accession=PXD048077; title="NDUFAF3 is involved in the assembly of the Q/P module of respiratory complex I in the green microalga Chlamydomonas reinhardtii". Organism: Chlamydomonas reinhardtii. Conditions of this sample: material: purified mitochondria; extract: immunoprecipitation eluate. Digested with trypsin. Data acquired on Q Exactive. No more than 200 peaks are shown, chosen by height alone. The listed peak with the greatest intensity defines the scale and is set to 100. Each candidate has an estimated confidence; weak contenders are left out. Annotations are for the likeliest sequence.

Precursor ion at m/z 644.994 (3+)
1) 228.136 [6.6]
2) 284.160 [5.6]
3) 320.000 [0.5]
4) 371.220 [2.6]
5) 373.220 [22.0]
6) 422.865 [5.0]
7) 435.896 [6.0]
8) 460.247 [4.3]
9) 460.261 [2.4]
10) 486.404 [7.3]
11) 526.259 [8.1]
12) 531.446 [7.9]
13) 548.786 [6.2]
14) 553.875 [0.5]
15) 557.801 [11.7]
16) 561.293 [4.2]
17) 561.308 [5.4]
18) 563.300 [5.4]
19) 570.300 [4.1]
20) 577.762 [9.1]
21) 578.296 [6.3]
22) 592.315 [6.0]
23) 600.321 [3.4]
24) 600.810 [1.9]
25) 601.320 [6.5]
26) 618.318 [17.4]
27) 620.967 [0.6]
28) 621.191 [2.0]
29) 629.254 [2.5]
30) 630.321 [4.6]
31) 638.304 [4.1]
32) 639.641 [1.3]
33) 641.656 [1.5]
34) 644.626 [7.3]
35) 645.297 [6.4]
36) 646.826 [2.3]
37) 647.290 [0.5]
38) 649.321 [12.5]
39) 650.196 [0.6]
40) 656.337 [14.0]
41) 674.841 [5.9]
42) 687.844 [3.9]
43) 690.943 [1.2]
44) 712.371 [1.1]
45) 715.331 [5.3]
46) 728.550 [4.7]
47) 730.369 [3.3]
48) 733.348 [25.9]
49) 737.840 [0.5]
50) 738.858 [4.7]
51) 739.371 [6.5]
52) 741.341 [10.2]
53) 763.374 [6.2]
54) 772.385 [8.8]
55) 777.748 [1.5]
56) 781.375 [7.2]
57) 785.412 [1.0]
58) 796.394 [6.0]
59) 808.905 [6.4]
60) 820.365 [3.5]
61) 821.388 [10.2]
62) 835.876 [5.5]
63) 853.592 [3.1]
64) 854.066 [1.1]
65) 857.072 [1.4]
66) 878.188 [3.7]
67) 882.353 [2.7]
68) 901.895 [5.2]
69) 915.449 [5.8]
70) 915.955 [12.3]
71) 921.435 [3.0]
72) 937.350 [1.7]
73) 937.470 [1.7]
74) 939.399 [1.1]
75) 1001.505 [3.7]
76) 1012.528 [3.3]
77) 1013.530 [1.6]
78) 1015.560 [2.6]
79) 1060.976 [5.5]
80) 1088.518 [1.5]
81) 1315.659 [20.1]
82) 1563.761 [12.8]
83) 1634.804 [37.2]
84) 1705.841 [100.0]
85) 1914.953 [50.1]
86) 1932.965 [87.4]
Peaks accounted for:
228.136  b2
373.220  y3
460.247  y4
548.786  b11-NH3 2+
561.293  y5
600.321  y6-H2O
600.810  b12 2+
618.318  y6
630.321  y12-H2O 2+
649.321  b13-H2O 2+
656.337  b7
674.841  y13 2+
715.331  y7-H2O
730.369  y14-NH3 2+
733.348  y7
738.858  y14 2+
808.905  y16-H2O 2+
820.365  y8
921.435  y9
1012.528  b10
1013.530  b10 isotope
1315.659  b13
1563.761  y15
1634.804  y16
1705.841  y17
1932.965  prec
Leading candidate: NLAASQALKDTSDGTSPTR
Posterior probability: 0.99
Chemical formula: C78H133N25O32
Theoretical neutral mass: 1931.9548 Da
Matched intensity: 58%
Backbone bonds with an ion: 13 of 18
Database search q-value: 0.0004
Protein's organism: Chlamydomonas reinhardtii
Measured neutral mass: 1931.960 Da